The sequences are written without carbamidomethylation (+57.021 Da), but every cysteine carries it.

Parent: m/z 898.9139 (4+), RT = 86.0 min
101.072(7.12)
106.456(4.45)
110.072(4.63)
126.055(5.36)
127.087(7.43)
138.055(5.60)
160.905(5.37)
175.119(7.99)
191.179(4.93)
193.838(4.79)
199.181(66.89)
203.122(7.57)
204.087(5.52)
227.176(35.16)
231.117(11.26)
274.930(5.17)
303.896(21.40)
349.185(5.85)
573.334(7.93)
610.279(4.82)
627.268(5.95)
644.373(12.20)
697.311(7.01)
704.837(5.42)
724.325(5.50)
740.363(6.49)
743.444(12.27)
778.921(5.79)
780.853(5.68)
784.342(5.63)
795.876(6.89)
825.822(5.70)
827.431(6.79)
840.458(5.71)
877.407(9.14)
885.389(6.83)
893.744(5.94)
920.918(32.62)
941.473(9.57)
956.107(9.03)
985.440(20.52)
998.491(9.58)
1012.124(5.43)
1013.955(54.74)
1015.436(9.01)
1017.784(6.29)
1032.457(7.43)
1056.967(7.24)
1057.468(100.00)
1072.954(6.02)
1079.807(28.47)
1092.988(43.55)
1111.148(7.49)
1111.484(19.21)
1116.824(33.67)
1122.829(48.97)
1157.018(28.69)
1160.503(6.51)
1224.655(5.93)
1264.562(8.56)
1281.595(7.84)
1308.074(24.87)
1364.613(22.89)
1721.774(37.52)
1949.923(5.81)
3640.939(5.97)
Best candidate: LLEGEDAHLSSQQASGQ(+0.98)SYSSREVFTSSSSSSSR, 99%
Formula: C146H230N44O62 | Monoisotopic mass: 3591.6197 Da | Mass error: +1.9 ppm | Species: Homo sapiens | Observed mass: 3591.626 Da
Fragment ions:
imm(Q)	101.072
imm(H)	110.072
y1+	175.119
a2+	199.181
b2+	227.176
y3+	349.185
y6+	610.279
y7+	697.311
b13++	704.837
b14++	740.363
y8+	784.342
y15++	795.876
y16++	877.407
y9+	885.389
y17++	920.918
y18++	985.440
y19++	1013.955
y10-NH3+	1015.436
y29+++	1017.784
y10+	1032.457
y20++	1057.468
y31+++	1079.807
y21++	1092.988
b32+++	1111.148
b32+++ isotope	1111.484
y32+++	1122.829
y22++	1157.018
y33+++	1160.503
y24++	1264.562
y25++	1308.074
y26++	1364.613

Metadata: The sample is from Homo sapiens. Experimental condition: material: stimulated saliva; extract: LysC and trypsin digest; method: nano-LC C18 reversed phase, Q Exactive HF, top12 DDA HCD. Digestion protease: trypsin. Fragment ions were generated by HCD.